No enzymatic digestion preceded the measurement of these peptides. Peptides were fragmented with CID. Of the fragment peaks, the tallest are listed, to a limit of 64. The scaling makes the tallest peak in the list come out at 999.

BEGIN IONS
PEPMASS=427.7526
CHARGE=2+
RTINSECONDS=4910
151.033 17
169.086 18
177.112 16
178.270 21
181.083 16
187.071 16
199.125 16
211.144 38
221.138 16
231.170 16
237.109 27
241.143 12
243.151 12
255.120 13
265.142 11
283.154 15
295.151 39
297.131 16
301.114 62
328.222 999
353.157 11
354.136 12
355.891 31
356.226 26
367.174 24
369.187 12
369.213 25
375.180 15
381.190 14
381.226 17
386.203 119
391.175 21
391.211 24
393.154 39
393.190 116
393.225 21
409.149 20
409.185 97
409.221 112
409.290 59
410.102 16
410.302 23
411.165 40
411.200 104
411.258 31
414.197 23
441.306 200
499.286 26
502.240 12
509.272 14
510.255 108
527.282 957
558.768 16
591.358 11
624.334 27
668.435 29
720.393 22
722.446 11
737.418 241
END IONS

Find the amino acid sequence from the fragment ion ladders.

Converting the precursor at m/z 427.7526 (2+) to neutral mass gives 853.491 Da.

Take water plus a proton (19.018) as the start and read the y series from the C-terminus:
y2 231.170: +212.152 = perhaps L/I + V (order unknown)
y3 328.222: +97.052 = P
y4 441.306: +113.084 = L/I
y6 668.435: +227.129 = perhaps A + R, or L/I + N, or Q + V (order unknown)
Step from the final y ion to the whole peptide (MH+): 186.06 = perhaps W, or A + D, or E + G (order unknown)

The b series goes from the N-terminus, and its starting value is a proton (1.007):
b? 187.071: +186.064 = perhaps W, or A + D, or E + G (order unknown)
b? 301.114: +114.043 = N
b? 414.197: +113.083 = L/I
b? 527.282: +113.085 = L/I
b? 624.334: +97.052 = P
b? 737.418: +113.084 = L/I
Spacing between the final b ion and MH+ minus water: 99.07 = V

Reading, N- to C-terminus: [186.064 Da]NLLPLV (unresolved stretches are given as masses). L = Leu or Ile.

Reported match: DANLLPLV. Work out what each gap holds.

- DA: calculated 186.064, observed 186.064
Peptide mass: 853.491 Da (calculated).

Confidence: 0.99
Annotation:
| m/z | ion |
|---|---|
| 328.222 | y3 |
| 527.282 | b5 |
| 737.418 | b7 |
| 441.306 | y4 |
| 386.203 | a4 |
| 510.255 | b5-17 |
| 301.114 | b3 |
| 211.144 | internal LP |
| 668.435 | y6 |
| 624.334 | b6 |
| 499.286 | a5 |
| 414.197 | b4 |
| 720.393 | b7-17 |
| 187.071 | b2 |
| 231.170 | y2 |
| 509.272 | b5-18 |
| 722.446 | y7-17 |